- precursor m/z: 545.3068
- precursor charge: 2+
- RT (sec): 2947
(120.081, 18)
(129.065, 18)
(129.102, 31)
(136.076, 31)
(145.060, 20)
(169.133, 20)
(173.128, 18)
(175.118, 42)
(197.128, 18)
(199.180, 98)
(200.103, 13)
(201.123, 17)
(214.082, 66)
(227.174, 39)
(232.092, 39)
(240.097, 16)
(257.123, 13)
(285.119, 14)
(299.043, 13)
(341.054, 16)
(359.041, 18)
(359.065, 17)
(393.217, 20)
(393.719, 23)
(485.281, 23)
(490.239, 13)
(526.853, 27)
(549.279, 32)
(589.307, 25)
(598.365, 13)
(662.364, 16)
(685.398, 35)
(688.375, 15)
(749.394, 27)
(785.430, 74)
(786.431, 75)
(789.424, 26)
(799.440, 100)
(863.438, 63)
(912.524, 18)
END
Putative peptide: ILNSIQVM[+15.9949]R [99%]
Modified residues: oxidation on M8
Monoisotopic mass: 1088.6012 Da
Mass error: -2.0 ppm
Share of listed intensity explained: 41%
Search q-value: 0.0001
Protein: Ephrin type-B receptor 2 (EPHB2, P29323)
Organism: Homo sapiens
Stretches of unproven order: Q6-M8
Explained peaks: y1 = 175.12; y4 = 549.28; y5 = 662.36; y6 = 749.39; y7 = 863.44; b2 = 227.17; y4-CH4SO = 485.28; y5-CH4SO = 598.37; y6-CH4SO = 685.40; y7-CH4SO = 799.44; y8-CH4SO = 912.52; a2 = 199.18

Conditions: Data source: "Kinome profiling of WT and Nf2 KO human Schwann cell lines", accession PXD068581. Sampled organism(s): Homo sapiens. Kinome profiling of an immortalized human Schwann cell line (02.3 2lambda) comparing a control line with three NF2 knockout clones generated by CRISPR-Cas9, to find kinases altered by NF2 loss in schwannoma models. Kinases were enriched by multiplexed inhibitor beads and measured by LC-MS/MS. The sample: strain: hTERT ipn02.3 2lambda Schwann cell line; material: cultured Schwann cells; genotype: NF2 knockout; clone: NF2 knockout clone 3; medium: DMEM with 10% fetal bovine serum; extract: multiplexed kinase inhibitor bead (MIB) enrichment. Digestion of the proteins employed trypsin. Precursors were fragmented using HCD; instrument: Q Exactive HF.